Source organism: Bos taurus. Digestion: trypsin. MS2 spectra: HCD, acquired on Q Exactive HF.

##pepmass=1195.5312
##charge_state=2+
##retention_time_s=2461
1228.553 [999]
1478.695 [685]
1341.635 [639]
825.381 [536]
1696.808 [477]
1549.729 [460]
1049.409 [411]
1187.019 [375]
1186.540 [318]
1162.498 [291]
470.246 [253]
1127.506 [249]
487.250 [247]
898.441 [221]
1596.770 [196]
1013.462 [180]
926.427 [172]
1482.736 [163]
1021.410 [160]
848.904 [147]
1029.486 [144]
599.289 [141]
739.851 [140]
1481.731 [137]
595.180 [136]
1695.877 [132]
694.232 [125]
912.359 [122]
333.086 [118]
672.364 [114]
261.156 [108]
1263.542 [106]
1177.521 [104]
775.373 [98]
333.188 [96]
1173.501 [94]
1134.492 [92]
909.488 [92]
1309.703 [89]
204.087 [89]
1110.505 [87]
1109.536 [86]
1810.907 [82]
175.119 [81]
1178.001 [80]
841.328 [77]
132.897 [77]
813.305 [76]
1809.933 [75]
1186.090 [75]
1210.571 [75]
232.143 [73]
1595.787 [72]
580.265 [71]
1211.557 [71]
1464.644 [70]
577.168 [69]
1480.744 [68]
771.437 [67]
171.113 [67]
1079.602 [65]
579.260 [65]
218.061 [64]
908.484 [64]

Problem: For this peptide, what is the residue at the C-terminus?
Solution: Residue: arginine (R).

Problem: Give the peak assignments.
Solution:
175.119,y1 +R
232.143,y2 +G
333.188,y3 +T
470.246,y4 +H
599.289,y5 +E
825.381,y7 +PE
926.427,y8 +T
1013.462,y9 +S
1127.506,y10 +N
1228.553,y11 +T
1341.635,y12 +I
1478.695,y13 +H
739.851,y13++
1549.729,y14 +A
775.373,y14++
1696.808,y15 +F
848.904,y15++
898.441,y16++ +V
1029.486,y18++ +FD
218.061,b2 +GC(cam)
333.086,b3 +D
595.180,b5 +FD
912.359,b8 +VFA
1049.409,b9 +H
1162.498,b10 +I
1263.542,b11 +T
577.168,b5-H2O
1187.019,precursor-NH3++

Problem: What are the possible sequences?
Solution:
#1 GC(cam)DFDVFAHITNSTPEEHTGR [99%]

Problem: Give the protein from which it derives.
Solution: Protein-glutamine gamma-glutamyltransferase 2 (TGM2, P51176), residues 486 to 506.